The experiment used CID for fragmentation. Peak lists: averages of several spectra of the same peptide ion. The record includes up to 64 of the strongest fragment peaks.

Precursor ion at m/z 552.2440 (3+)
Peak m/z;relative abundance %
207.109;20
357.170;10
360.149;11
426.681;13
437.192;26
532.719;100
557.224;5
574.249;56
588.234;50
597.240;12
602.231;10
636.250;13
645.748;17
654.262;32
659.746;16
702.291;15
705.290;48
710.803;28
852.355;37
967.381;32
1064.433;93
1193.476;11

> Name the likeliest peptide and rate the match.
AYLNEPDFMHMMR
Estimated confidence: 99%

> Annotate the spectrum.
207.109 [a2], 357.170 [int LNE], 360.149 [int PDF], 426.681 [y6++], 437.192 [y3], 532.719 [y8++], 557.224 [y4-NH3], 574.249 [y4], 588.234 [y9-H2O++], 597.240 [y9++], 645.748 [y10-NH3++], 654.262 [y10++], 702.291 [y11-NH3++], 705.290 [y5], 710.803 [y11++], 852.355 [y6], 967.381 [y7], 1064.433 [y8], 1193.476 [y9]

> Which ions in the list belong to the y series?
y3, y4, y5, y6, y7, y8, y9, y10 and y11.